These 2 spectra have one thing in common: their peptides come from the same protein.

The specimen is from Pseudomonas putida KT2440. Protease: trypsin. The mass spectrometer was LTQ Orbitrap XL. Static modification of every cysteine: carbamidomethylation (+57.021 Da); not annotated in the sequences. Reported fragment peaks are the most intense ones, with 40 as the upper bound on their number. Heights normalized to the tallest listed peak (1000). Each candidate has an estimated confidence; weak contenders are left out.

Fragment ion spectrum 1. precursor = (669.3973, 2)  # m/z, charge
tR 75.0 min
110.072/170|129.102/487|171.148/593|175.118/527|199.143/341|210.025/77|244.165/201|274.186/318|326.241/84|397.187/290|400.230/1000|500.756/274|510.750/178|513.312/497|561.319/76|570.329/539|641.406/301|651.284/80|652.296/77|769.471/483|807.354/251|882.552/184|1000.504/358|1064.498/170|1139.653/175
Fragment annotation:
ion	m/z
y3	400.230
a2	171.148
y9++	570.329
y1	175.118
y4	513.312
y6	769.471
b2	199.143
y5	641.406
y7	882.552
y9	1139.653
y9-H2O++	561.319
Potential peptides:
1. VVEQLQKLPQR 0.99

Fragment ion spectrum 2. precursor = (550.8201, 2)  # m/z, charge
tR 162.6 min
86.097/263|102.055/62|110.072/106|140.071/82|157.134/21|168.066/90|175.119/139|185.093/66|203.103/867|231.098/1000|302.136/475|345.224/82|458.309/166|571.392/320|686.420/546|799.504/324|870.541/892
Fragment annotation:
ion	m/z
b2	231.098
y8	870.541
a2	203.103
y6	686.420
b3	302.136
y7	799.504
y5	571.392
L/I immonium	86.097
y4	458.309
y1	175.119
y3	345.224
E immonium	102.055
Potential peptides:
1. TEALDILAVR 0.99

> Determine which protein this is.
ATP/GTP-binding protein of the AAA+ family (PP_1876, Q88LQ3).

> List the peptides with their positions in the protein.
VVEQLQKLPQR (131-141), TEALDILAVR (257-266).

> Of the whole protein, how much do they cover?
21 of 295 residues covered (7%).